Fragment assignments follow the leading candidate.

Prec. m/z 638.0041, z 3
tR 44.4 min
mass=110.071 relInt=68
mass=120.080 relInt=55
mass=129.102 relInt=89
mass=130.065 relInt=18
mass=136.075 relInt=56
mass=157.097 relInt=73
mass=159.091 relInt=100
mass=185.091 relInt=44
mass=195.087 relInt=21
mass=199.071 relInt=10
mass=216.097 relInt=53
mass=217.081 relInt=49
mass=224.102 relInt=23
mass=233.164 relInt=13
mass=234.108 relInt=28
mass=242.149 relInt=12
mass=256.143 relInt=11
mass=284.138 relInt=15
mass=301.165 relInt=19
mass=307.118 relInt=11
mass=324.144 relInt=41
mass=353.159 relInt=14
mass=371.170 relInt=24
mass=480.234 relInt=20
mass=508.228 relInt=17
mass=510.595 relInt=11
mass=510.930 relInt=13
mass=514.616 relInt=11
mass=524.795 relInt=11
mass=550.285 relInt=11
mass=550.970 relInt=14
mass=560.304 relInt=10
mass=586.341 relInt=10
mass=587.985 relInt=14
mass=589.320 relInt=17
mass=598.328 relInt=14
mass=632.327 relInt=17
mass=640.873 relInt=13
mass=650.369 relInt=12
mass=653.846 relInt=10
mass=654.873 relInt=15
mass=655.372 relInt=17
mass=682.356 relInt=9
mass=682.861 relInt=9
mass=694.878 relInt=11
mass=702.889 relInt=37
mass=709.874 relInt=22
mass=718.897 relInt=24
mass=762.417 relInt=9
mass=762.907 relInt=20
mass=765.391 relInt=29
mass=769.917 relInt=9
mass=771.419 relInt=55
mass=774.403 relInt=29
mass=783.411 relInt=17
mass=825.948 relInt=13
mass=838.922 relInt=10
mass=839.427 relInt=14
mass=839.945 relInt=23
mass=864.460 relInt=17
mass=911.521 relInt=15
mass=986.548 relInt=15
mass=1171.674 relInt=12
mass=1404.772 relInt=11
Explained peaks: {"y2 +QS": 234.108, "y8": 986.548, "y12": 1404.772, "y12²⁺": 702.889, "y13²⁺ +H": 771.419, "y13³⁺": 514.616, "y14²⁺ +W": 864.460, "b2 +SP": 185.091, "b3 +W": 371.170, "b4 +H": 508.228, "b12²⁺": 709.874, "b13²⁺ +F": 783.411, "b14²⁺ +I": 839.945, "y2-H2O": 216.097, "y2-NH3": 217.081, "y13-H2O²⁺": 762.417, "y13-NH3²⁺": 762.907, "b3-H2O": 353.159, "b13-H2O²⁺": 774.403, "a2": 157.097, "a4": 480.234, "precursor-NH3³⁺": 632.327, "int(HG)": 195.087, "int(IQ)": 242.149, "int(PW-CO)": 256.143, "int(PW)": 284.138, "int(WH)": 324.144, "imm. H": 110.071, "imm. F": 120.080, "imm. W": 159.091}
Candidates, best first:
  SPWHGFTIHRAKFIQS (90%)
Chemical formula: C90H130N26O21; Theoretical neutral mass: 1910.9904 Da; Bonds covered: 7 of 15; Organism: Homo sapiens; Neutral mass: 1910.990 Da; Residues the ladder does not order: S1-P2, G5-I8, H9-K12, Q15-S16

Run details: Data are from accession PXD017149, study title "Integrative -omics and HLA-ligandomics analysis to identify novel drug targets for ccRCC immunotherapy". The sample was taken from Homo sapiens. Conditions of this sample: material: tumor tissue; clinical group: clear cell renal cell carcinoma; extract: HLA class II peptides (Tü39 and L243 immunoprecipitation). The analysis was done without digesting the sample with a protease. For these measurements the instrument was LTQ Orbitrap and fragmentation was done by HCD.